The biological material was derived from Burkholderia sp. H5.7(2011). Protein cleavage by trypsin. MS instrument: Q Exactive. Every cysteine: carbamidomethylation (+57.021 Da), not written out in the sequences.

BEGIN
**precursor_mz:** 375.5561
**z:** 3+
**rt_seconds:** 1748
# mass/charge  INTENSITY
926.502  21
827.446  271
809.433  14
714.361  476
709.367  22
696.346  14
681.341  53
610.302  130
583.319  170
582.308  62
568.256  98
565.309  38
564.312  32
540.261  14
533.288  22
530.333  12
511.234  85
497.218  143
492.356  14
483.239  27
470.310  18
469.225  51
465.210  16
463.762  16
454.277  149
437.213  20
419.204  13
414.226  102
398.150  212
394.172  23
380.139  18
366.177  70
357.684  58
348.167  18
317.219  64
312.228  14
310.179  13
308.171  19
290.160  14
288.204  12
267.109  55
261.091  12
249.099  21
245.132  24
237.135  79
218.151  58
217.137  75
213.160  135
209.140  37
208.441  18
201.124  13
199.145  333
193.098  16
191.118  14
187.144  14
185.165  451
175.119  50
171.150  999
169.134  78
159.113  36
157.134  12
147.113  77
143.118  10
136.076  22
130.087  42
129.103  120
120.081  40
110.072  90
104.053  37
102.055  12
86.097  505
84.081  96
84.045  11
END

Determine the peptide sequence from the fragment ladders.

The 3+ precursor at m/z 375.5561 corresponds to a neutral mass of 1123.646 Da.

Stepping through the y ions from the C-terminus, beginning from water plus a proton (19.018):
y1 147.113: +128.095 = K
y2 218.151: +71.038 = A
y3 317.219: +99.068 = V
y4 454.277: +137.058 = H
y5 583.319: +129.042 = E
y6 714.361: +131.042 = M
y7 827.446: +113.085 = L/I
Interval from the last y ion to the full peptide (MH+): 297.21 = a gap, not read here

From these steps alone: [gap 297.21]LMEHVAK. Any L could be I.

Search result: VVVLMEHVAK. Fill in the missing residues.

297.21 Da is VVV, whose residues add up to 297.205.
Whole peptide: calculated 1123.642 Da, measured 1123.646.

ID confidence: secure
Matched peaks: 84.045 is E-H2O immonium; 84.081 is K-NH3 immonium; 86.097 is L/I immonium; 102.055 is E immonium; 104.053 is M immonium; 110.072 is H immonium; 129.103 is y1-H2O+; 130.087 is y1-NH3+; 147.113 is y1+; 159.113 is y3++; 171.150 is a2+; 185.165 is int. VL-CO; 199.145 is b2+; 201.124 is y2-NH3+; 209.140 is int. HV-CO; 213.160 is int. VL; 217.137 is int. LM-CO; 218.151 is y2+; 237.135 is int. HV; 245.132 is int. LM; 249.099 is int. EH-H2O; 261.091 is int. ME; 267.109 is int. EH; 308.171 is int. HVA; 312.228 is int. VVL; 317.219 is y3+; 348.167 is int. EHV-H2O; 357.684 is y6++; 366.177 is int. EHV; 380.139 is int. MEH-H2O; 398.150 is int. MEH; 414.226 is y7++; 437.213 is int. EHVA; 454.277 is y4+; 463.762 is y8++; 497.218 is int. MEHV; 511.234 is int. LMEH; 565.309 is y5-H2O+; 583.319 is y5+; 696.346 is y6-H2O+; 714.361 is y6+; 809.433 is y7-H2O+; 827.446 is y7+